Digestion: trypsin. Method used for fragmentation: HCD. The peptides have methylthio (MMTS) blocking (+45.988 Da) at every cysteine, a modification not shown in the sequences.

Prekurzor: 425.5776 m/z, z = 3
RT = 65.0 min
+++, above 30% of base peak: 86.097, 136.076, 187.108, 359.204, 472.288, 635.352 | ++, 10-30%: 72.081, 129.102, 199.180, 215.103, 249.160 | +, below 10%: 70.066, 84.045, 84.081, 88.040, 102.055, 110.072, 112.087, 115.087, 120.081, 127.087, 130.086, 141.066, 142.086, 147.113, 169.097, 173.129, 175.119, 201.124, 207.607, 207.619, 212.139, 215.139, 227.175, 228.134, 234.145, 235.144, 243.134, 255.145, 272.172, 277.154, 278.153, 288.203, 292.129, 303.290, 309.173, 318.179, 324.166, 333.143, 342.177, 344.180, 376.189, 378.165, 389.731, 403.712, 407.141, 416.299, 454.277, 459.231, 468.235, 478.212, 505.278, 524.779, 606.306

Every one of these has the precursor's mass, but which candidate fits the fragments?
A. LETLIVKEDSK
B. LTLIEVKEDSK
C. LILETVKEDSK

LILETVKEDSK, listed as C. Matches among the b and y ions: 6 for A, 5 for B and 8 for C.

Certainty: high, 99%
Peaks accounted for: 72.081 is V immonium; 84.045 is E-H2O immonium; 84.081 is K-NH3 immonium; 86.097 is L/I immonium; 88.040 is D immonium; 102.055 is E immonium; 129.102 is y1-H2O; 130.086 is y1-NH3; 147.113 is y1; 199.180 is a2; 227.175 is b2; 234.145 is y2; 344.180 is internal-LET; 403.712 is y7²⁺; 459.231 is y8-H2O²⁺; 468.235 is y8²⁺; 478.212 is y4; 524.779 is y9²⁺; 606.306 is y5